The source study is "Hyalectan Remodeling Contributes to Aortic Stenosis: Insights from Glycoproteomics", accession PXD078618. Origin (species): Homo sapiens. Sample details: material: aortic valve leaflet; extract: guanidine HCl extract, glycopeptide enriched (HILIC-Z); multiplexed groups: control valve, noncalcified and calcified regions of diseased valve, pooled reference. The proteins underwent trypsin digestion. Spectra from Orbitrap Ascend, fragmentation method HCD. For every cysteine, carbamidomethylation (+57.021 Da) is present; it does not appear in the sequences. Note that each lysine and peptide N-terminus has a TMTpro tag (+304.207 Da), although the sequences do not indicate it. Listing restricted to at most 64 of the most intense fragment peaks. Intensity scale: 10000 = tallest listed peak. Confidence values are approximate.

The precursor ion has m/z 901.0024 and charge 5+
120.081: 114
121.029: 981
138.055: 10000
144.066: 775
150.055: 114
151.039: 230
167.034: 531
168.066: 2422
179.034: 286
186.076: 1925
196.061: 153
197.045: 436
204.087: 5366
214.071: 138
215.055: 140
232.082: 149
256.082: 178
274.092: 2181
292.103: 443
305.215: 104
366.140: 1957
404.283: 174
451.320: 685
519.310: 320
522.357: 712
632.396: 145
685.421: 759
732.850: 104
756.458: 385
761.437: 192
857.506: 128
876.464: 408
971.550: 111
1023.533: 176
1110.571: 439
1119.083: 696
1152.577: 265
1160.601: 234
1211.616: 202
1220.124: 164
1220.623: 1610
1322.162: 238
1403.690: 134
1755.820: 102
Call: VDLEDFENNTAYAK carrying about 2264 Da of N-glycan of unsettled composition
Confidence in the match: 90%
Lower-ranked matches: none in contention
Observed mass: 4499.976 Da
Explained peaks:
120.081  immonium F
138.055  oxonium HexNAc fragment
144.066  oxonium HexNAc fragment
168.066  oxonium HexNAc-2H2O
186.076  oxonium HexNAc-H2O
204.087  oxonium HexNAc
305.215  cleaved tag
366.140  oxonium HexHexNAc
404.283  b1
451.320  y1
519.310  b2
522.357  y2
632.396  b3
685.421  y3
756.458  y4
761.437  b4
857.506  y5
876.464  b5
971.550  y6
1023.533  b6
1119.083  Y0(2+)
1152.577  b7
1220.623  Y1(2+)
1322.162  Y2(2+)